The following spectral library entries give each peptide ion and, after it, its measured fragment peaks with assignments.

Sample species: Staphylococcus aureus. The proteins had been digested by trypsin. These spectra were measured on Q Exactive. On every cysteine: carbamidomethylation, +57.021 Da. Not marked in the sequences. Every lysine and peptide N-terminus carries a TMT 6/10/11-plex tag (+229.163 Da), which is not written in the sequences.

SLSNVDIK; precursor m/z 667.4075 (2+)
(110.071 0.03)
(136.076 0.02)
(155.125 0.01)
(173.149 0.05)
(175.156 0.04)
(186.153 0.03)
(188.159 0.05)
(202.082 0.01) "SN internal"
(229.167 0.01)
(230.170 0.68) "whole tag"
(248.180 0.02)
(287.191 0.02)
(289.207 0.10) "a1+"
(299.191 0.02)
(313.243 0.01)
(317.202 0.36) "b1+"
(376.275 0.43) "y1+"
(386.260 0.01)
(402.291 0.12) "a2+"
(412.275 0.03) "b2-H2O+"
(416.177 0.02) "SNVD internal"
(430.286 0.22) "b2+"
(488.356 0.01)
(489.325 0.04) "a3+"
(489.359 0.93) "y2+"
(491.281 0.02)
(499.307 0.02) "b3-H2O+"
(517.318 0.16) "b3+"
(529.261 0.02)
(534.345 0.03)
(560.357 0.01)
(603.365 0.05) "a4+"
(604.386 0.26) "y3+"
(613.350 0.03) "b4-H2O+"
(631.361 0.31) "b4+"
(649.891 0.01)
(654.346 0.02)
(702.434 0.11) "a5+"
(713.440 0.02)
(730.428 0.19) "b5+"
(747.455 0.02)
(773.472 0.03)
(800.473 0.02) "y5-NH3+"
(817.497 0.11) "y5+"
(827.443 0.04) "b6-H2O+"
(844.450 0.01)
(845.455 1.00) "b6+"
(886.522 0.01) "y6-H2O+"
(904.529 0.24) "y6+"
(930.545 0.03) "a7+"
(958.540 0.17) "b7+"
(975.563 0.01)
(976.550 0.06)
(1017.616 0.13) "y7+"
(1086.639 0.02)
(1104.646 0.17)
(1146.661 0.01)
(1157.673 0.03)
(1158.662 0.07)
(1173.711 0.02)
(1175.682 0.28)
(1287.805 0.01)
(1303.796 0.03)
(1315.798 0.17)
Reliability: confident

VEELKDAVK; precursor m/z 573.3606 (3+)
(100.100 0.02)
(110.072 0.05)
(120.081 0.03)
(132.141 0.03)
(155.125 0.04)
(157.097 0.03)
(173.150 0.08)
(175.119 0.05)
(175.156 0.04)
(176.160 0.09)
(186.153 0.04)
(188.160 0.06)
(230.170 0.85) "whole tag"
(248.181 0.04)
(301.244 0.17) "a1+"
(329.238 0.20) "b1+"
(376.276 0.35) "y1+"
(430.286 0.04) "a2+"
(458.281 0.14) "b2+"
(475.344 0.11) "y2+"
(546.381 0.44) "y3+"
(559.328 0.06) "a3+"
(587.317 0.08)
(661.408 0.15) "y4+"
(717.429 0.03)
(771.473 0.02)
(780.474 0.36)
(818.516 0.03)
(844.460 0.03)
(860.537 0.02)
(899.538 0.02)
(943.518 0.02)
(974.627 0.03)
(987.604 0.08)
(1014.565 0.07)
(1018.667 0.07) "y5+"
(1029.671 0.03) "a5+"
(1057.667 0.05) "b5+"
(1074.692 0.02)
(1085.606 0.02)
(1100.709 0.03)
(1103.668 0.02)
(1131.750 0.12) "y6+"
(1172.692 0.43) "b6+"
(1184.675 0.02)
(1231.710 0.02)
(1232.709 0.04)
(1243.726 0.12) "b7+"
(1260.793 0.09) "y7+"
(1314.803 0.04) "a8+"
(1331.780 0.03)
(1342.798 0.11) "b8+"
(1360.810 0.06)
(1371.824 0.02) "y8-H2O+"
(1384.792 0.02)
(1389.834 0.19) "y8+"
(1399.809 0.08)
(1401.816 0.08)
(1407.834 0.09)
(1488.903 0.16)
(1530.916 0.02)
(1542.918 0.10)
(1560.940 1.00)
(1700.058 0.02)
Reliability: confident